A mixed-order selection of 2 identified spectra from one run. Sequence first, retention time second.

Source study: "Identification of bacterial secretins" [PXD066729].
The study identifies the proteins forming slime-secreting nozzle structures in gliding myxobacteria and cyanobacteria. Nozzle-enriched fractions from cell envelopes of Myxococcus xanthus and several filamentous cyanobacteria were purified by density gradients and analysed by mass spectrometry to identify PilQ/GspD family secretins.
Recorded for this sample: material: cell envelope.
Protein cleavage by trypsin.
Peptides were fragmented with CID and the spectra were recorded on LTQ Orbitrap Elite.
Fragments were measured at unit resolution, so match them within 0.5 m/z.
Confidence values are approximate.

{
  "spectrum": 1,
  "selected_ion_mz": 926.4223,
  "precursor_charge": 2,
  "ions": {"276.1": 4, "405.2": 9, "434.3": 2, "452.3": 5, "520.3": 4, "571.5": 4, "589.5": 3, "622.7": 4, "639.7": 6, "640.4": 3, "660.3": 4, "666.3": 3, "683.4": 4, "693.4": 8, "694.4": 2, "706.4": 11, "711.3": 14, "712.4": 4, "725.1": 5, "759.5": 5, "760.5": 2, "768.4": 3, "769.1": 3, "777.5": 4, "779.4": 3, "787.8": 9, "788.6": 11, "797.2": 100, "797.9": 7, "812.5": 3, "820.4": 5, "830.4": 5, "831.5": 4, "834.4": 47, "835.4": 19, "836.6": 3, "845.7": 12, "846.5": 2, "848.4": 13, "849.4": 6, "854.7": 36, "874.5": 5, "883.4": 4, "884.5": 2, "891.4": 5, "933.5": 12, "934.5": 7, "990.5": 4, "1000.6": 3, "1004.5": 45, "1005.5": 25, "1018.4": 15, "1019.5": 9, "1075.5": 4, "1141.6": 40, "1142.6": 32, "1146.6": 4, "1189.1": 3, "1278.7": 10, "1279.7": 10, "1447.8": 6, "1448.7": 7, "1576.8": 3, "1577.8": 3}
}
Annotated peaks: 276.1 -> y(2)+ | 405.2 -> y(3)+ | 520.3 -> y(4)+ | 706.4 -> y(5)+ | 777.5 -> y(6)+ | 834.4 -> y(7)+ | 933.5 -> y(8)+ | 1004.5 -> y(9)+ | 1141.6 -> y(10)+ | 571.5 -> y(10)++ | 1278.7 -> y(11)+ | 1448.7 -> y(13)+ | 725.1 -> y(13)++ | 768.4 -> y(14)++ | 797.2 -> y(15)++ | 854.7 -> y(16)++ | 711.3 -> b(8)+ | 848.4 -> b(9)+ | 1018.4 -> b(11)+ | 1075.5 -> b(12)+ | 1146.6 -> b(13)+ | 1447.8 -> b(15)+ | 1576.8 -> b(16)+ | 845.7 -> y(16)-H2O++ | 693.4 -> b(8)-H2O+ | 830.4 -> b(9)-H2O+ | 1000.6 -> b(11)-H2O+ | 683.4 -> a(8)+ | 820.4 -> a(9)+ | 891.4 -> a(10)+ | 694.4 -> b(8)-H2O+ iso1 | 712.4 -> b(8)+ iso1 | 835.4 -> y(7)+ iso1 | 849.4 -> b(9)+ iso1 | 934.5 -> y(8)+ iso1 | 1005.5 -> y(9)+ iso1 | 1019.5 -> b(11)+ iso1 | 1142.6 -> y(10)+ iso1 | 1279.7 -> y(11)+ iso1 | 1577.8 -> b(16)+ iso1
Leading candidate: SGDGSGLHHAVGAWDETR
Posterior probability: 0.99
Alternative assignments: none in contention
RT (min): 25.7

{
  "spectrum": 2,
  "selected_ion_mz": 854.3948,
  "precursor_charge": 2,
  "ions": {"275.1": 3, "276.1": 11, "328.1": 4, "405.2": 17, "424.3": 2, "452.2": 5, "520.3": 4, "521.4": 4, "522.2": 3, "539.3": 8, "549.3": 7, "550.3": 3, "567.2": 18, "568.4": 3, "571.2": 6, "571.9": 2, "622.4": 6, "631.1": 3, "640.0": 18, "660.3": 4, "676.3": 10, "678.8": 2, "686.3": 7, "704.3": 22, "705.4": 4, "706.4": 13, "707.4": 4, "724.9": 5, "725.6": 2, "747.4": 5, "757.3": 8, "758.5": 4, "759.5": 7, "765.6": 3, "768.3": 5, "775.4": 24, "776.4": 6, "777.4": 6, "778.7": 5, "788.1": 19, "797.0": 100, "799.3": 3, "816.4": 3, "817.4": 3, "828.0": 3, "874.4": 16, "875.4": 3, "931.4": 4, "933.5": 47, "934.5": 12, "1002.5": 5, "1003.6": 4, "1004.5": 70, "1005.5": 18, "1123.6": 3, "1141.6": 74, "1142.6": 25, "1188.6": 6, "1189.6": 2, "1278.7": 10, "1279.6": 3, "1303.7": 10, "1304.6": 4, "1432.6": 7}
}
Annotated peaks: 276.1 -> y(2)+ | 405.2 -> y(3)+ | 520.3 -> y(4)+ | 706.4 -> y(5)+ | 777.4 -> y(6)+ | 933.5 -> y(8)+ | 1004.5 -> y(9)+ | 1141.6 -> y(10)+ | 1278.7 -> y(11)+ | 640.0 -> y(11)++ | 724.9 -> y(13)++ | 797.0 -> y(15)++ | 567.2 -> b(6)+ | 704.3 -> b(7)+ | 775.4 -> b(8)+ | 874.4 -> b(9)+ | 931.4 -> b(10)+ | 1002.5 -> b(11)+ | 1188.6 -> b(12)+ | 1303.7 -> b(13)+ | 1432.6 -> b(14)+ | 816.4 -> y(7)-H2O+ | 1123.6 -> y(10)-H2O+ | 788.1 -> y(15)-H2O++ | 549.3 -> b(6)-H2O+ | 686.3 -> b(7)-H2O+ | 757.3 -> b(8)-H2O+ | 539.3 -> a(6)+ | 676.3 -> a(7)+ | 747.4 -> a(8)+ | 568.4 -> b(6)+ iso1 | 705.4 -> b(7)+ iso1 | 707.4 -> y(5)+ iso1 | 758.5 -> b(8)-H2O+ iso1 | 776.4 -> b(8)+ iso1 | 875.4 -> b(9)+ iso1 | 934.5 -> y(8)+ iso1 | 1005.5 -> y(9)+ iso1 | 1142.6 -> y(10)+ iso1 | 1189.6 -> b(12)+ iso1 | 1279.6 -> y(11)+ iso1 | 1304.6 -> b(13)+ iso1
Leading candidate: DGSGLHHAVGAWDETR
Posterior probability: 0.99
Alternative assignments: none in contention
RT (min): 25.1